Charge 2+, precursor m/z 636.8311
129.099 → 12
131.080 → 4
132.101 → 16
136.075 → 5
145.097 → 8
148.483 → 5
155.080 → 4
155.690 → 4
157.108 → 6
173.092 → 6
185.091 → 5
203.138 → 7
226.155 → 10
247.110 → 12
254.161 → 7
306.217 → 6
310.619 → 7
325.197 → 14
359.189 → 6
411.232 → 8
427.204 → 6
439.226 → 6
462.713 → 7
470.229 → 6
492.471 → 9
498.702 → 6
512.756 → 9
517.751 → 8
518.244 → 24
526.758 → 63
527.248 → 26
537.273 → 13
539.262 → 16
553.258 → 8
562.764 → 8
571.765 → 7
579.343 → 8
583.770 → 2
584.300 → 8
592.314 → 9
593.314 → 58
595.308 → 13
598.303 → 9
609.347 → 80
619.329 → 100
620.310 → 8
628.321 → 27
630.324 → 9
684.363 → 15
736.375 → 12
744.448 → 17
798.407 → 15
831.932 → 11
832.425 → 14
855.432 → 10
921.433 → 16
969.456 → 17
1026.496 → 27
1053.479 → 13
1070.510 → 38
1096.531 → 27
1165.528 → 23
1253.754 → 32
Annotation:
132.101	y1
203.138	y2
226.155	b2
411.232	b4
526.758	b11-H2O++
527.248	b11-NH3++
562.764	b12-NH3++
595.308	b6-H2O
628.321	prec-NH3++
684.363	b7
798.407	b8
855.432	b9
1053.479	b11-NH3
1070.510	b11
Top candidate: KPNATTANGNTAL [0.99]
Modifications: none | Elemental formula: C52H89N17O20 | Explained intensity: 27% | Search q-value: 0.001 | Organism: Homo sapiens | Order not shown by the fragments: K1-P2, N3-A4, T5-A7, N10-T11

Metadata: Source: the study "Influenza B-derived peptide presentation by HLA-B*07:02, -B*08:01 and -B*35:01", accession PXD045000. Species: Homo sapiens. Conditions of this sample: strain: C1R.B*07:02; material: B-lymphoblastoid cells; genotype: transfected with HLA-B*07:02; treatment: uninfected; extract: HLA class I peptides immunopurified with W6/32 antibody; fraction: pool 6. These are peptides measured without any protease digest. Instrument: Q Exactive.